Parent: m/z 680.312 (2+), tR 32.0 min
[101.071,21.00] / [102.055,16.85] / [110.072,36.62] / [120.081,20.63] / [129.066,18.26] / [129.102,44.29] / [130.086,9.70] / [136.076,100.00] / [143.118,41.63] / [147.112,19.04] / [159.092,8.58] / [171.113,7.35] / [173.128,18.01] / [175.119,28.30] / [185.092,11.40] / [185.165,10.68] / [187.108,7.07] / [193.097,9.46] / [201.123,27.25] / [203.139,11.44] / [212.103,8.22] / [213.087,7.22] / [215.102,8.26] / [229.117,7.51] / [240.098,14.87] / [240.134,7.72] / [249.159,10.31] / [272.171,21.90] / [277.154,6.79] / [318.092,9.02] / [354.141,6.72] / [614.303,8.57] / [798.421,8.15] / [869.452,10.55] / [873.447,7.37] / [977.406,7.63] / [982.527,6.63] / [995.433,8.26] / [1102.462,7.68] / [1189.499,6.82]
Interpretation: (cam)-LSGFGQSGSFC(cam)R - 35%
Assigned peaks:
immonium Q	101.071
immonium F	120.081
a1	143.118
b1	171.113
y1	175.119
b2-H2O	240.134
y10	1102.462
y11	1189.499

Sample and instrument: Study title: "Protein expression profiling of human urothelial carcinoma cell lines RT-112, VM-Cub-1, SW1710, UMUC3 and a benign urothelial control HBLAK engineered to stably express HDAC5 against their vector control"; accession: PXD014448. The sample was prepared from Homo sapiens. Cleavage enzyme: trypsin. The instrument was Q Exactive, and the fragmentation method was HCD.